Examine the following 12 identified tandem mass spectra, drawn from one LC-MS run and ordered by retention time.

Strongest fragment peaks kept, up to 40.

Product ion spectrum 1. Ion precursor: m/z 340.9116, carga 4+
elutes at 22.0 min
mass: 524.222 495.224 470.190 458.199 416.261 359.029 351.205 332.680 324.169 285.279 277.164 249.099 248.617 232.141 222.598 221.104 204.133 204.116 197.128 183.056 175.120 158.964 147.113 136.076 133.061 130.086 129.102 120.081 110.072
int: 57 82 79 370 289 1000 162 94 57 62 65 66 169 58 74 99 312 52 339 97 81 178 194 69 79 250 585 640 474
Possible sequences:
- KDQDDRDHFGK, probability 90%
Fragment annotation: Imm-H 110.072, Imm-F 120.081, y1-H2O 129.102, y1-NH3 130.086, y1 147.113, y2 204.133, y3 351.205, b4-NH3 470.190, y8++ 495.224, int. DRDH 524.222

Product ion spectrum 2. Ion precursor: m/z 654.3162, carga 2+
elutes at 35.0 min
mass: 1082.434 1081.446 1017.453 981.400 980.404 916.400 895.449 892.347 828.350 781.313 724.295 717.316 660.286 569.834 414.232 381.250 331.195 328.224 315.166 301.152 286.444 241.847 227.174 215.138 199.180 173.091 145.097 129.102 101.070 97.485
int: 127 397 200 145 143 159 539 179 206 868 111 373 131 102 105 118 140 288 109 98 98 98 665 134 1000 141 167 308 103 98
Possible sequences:
- ILTAQGGM(+15.99)GDNSK, probability 90%
Fragment annotation: Imm-Q 101.070, y1-H2O 129.102, int. TA-CO 145.097, int. TA 173.091, a2 199.180, int. LT 215.138, b2 227.174, int. TAQ 301.152, b3 328.224, b4-H2O 381.250, int. LTAQ 414.232, y8-CH4SO 717.316, y7 724.295, y8 781.313, y9-NH3 892.347, y10 980.404, y10 isotope 981.400, y11-CH4SO 1017.453, y11 1081.446

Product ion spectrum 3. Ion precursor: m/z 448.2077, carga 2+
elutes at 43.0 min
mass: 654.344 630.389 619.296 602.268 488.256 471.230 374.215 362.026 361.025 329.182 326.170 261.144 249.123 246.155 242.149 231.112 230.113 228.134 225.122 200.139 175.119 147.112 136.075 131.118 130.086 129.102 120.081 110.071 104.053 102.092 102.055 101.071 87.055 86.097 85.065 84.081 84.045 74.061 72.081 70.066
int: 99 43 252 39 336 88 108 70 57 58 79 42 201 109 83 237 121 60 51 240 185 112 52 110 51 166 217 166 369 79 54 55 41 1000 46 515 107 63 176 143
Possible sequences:
- EFMNQAR, probability 99%
Fragment annotation: Imm-E-H2O 84.045, Imm-N 87.055, Imm-Q 101.071, a1 102.055, Imm-M 104.053, Imm-F 120.081, y1 175.119, y2 246.155, a2 249.123, y3 374.215, y4-NH3 471.230, y4 488.256, y5-NH3 602.268, y5 619.296

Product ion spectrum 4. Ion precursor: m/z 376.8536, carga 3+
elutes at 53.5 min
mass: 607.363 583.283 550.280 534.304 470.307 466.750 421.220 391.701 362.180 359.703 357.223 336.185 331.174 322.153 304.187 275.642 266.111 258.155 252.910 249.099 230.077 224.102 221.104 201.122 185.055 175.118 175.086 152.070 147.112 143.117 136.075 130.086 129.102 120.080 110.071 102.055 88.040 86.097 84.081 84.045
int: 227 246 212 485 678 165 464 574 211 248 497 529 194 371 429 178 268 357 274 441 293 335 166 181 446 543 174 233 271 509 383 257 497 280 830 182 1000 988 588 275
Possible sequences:
- DNVEHLVM(+15.99)R, probability 99%
Fragment annotation: Imm-E-H2O 84.045, Imm-L/I 86.097, a1 88.040, Imm-E 102.055, Imm-H 110.071, y1 175.118, b2 230.077, y2-CH4SO 258.155, y5-CH4SO++ 304.187, y2 322.153, y5++ 336.185, y3-CH4SO 357.223, y6-H2O++ 391.701, y3 421.220, y4-CH4SO 470.307, y4 534.304, y5-CH4SO 607.363

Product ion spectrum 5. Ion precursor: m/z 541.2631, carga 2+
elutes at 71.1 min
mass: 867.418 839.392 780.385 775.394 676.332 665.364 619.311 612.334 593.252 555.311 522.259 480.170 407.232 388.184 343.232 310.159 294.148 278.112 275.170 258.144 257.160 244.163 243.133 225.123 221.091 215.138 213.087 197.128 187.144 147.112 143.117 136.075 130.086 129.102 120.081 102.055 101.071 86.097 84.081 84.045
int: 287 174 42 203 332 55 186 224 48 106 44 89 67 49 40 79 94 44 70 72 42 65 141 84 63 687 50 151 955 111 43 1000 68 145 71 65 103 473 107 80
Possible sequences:
- ELYGPDLM(+15.99)K, probability 99%
Fragment annotation: Imm-E-H2O 84.045, Imm-K-NH3 84.081, Imm-L/I 86.097, a1 102.055, y1-H2O 129.102, y1-NH3 130.086, Imm-Y 136.075, y1 147.112, int. PD 213.087, a2 215.138, int. YG 221.091, b2-H2O 225.123, b2 243.133, y2 294.148, y5++ 310.159, y3-CH4SO 343.232, b3-H2O 388.184, y3 407.232, y4 522.259, y5-CH4SO 555.311, y6-CH4SO 612.334, y5 619.311, y6 676.332, y7-CH4SO 775.394, y7 839.392

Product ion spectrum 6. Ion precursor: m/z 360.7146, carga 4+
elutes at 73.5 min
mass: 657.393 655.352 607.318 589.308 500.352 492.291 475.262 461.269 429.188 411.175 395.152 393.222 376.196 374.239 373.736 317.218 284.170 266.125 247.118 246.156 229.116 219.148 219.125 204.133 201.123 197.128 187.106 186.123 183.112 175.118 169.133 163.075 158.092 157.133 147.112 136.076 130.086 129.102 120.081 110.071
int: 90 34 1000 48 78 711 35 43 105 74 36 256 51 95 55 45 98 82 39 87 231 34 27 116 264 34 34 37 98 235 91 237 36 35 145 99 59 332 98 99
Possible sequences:
- HQYILKPVSGLGK, probability 99%
Fragment annotation: Imm-H 110.071, y1-H2O 129.102, y1-NH3 130.086, Imm-Y 136.076, y1 147.112, y2-H2O 186.123, y2-NH3 187.106, y2 204.133, b2 266.125, y3 317.218, y4 374.239, b3-H2O 411.175, b3 429.188, y5 461.269, b5 655.352, y7 657.393

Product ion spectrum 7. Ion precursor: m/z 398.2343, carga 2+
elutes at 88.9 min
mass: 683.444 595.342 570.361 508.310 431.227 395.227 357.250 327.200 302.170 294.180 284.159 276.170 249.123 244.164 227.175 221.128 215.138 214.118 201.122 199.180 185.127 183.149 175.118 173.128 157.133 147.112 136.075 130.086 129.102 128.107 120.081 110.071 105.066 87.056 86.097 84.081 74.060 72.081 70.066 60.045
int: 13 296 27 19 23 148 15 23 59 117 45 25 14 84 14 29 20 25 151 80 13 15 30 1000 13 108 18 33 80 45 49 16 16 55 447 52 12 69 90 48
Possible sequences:
- SISITFK, probability 99%
Fragment annotation: a1 60.045, Imm-T 74.060, Imm-K-NH3 84.081, Imm-L/I 86.097, Imm-F 120.081, y1-H2O 129.102, y1-NH3 130.086, y1 147.112, a2 173.128, b2 201.122, int. IT 215.138, int. TF-CO 221.128, int. TF 249.123, y2-H2O 276.170, int. SIT-H2O 284.159, y2 294.180, int. SIT 302.170, y3 395.227, y4 508.310, y5 595.342

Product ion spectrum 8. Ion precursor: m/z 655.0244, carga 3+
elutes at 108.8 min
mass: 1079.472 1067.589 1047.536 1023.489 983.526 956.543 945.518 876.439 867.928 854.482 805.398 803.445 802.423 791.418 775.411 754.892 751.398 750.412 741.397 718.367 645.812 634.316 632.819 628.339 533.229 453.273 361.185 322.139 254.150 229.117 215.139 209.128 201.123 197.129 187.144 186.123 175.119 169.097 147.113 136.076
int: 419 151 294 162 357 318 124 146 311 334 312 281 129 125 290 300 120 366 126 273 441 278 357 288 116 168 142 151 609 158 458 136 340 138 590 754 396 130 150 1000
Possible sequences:
- HKPVVNQIEISPWIM(+15.99)R, probability 90%
Fragment annotation: y1 175.119, y5 718.367, y12++ 751.398, b7 803.445, y6 805.398, y7-CH4SO 854.482, y8-CH4SO 983.526, y8 1047.536

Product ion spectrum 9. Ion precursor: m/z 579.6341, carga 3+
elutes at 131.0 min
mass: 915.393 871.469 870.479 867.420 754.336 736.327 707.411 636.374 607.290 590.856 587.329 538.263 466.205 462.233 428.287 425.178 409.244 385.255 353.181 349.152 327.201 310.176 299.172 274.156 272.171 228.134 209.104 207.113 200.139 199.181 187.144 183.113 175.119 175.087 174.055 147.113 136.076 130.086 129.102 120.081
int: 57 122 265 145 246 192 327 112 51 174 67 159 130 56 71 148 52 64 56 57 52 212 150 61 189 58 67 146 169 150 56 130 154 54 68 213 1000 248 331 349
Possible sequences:
- AHSEISELYANLVYK, probability 99%
Fragment annotation: y1-H2O 129.102, y1-NH3 130.086, Imm-Y 136.076, y1 147.113, int. NL-CO 200.139, b2 209.104, int. NL 228.134, int. ANL 299.172, y2 310.176, int. NLV 327.201, int. YAN 349.152, y3 409.244, b4 425.178, int. LYAN 462.233, b5 538.263, y5 636.374, y6 707.411, b7-H2O 736.327, b7 754.336, b8 867.420, y7 870.479

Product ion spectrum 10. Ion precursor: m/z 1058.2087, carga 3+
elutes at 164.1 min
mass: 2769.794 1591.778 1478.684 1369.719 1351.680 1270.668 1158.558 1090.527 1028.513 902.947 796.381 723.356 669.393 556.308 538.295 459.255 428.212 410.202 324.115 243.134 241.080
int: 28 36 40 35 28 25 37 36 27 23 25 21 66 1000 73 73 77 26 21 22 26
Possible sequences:
- DVFIKDGESVDASDLLVVLEEETLPPSQK, probability 90%
Fragment annotation: int. LE 243.134, int. PPSQ 410.202, y4 459.255, y5-H2O 538.295, y5 556.308, y6 669.393, b15++ 796.381, y9 1028.513, b10 1090.527, y11 1270.668, y12 1369.719, b14 1478.684, b15 1591.778

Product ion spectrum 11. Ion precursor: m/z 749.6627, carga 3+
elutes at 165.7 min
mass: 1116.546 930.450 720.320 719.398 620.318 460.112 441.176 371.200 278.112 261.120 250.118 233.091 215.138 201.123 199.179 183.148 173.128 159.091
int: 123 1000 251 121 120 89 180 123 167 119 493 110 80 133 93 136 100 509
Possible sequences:
- NYYVC(+45.99)DDLWVPIC(+45.99)SISHK, probability 90%
Fragment annotation: Imm-W 159.091, int. SI-CO 173.128, int. SI 201.123, a2 250.118, b2 278.112, y3 371.200, b3 441.176, y6 720.320, y8 930.450

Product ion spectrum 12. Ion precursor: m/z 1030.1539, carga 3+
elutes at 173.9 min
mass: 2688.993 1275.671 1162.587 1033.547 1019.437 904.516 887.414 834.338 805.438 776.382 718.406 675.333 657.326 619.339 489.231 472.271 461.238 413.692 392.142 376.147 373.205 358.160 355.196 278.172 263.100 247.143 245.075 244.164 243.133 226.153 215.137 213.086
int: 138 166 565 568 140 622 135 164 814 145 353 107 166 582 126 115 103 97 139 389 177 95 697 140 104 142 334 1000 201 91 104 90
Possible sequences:
- SVPDYLTEDTTEFDEALEEVSVFVEPK, probability 90%
Fragment annotation: int. PD 213.086, int. LT 215.137, y2-H2O 226.153, int. LE 243.133, y2 244.164, int. ED 245.075, int. VF 247.143, int. FD 263.100, y3-H2O 355.196, int. EEV 358.160, y3 373.205, int. PDY 376.147, int. EFD 392.142, y4 472.271, int. PDYL 489.231, y5 619.339, b6 675.333, y6 718.406, b7 776.382, y7 805.438, b8-H2O 887.414, y9 1033.547, y10 1162.587, y11 1275.671

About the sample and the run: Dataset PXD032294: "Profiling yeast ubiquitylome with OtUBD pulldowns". This one is from Saccharomyces cerevisiae. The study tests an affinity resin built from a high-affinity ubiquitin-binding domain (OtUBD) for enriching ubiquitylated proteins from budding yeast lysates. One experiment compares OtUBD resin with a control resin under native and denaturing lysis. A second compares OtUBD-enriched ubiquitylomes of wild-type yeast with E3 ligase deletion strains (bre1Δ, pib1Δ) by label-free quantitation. The sample: material: whole cell lysate, affinity pulldown eluate; medium: YPD; time: mid-exponential phase. Digestion was done with trypsin. The instrument in this experiment was Q Exactive.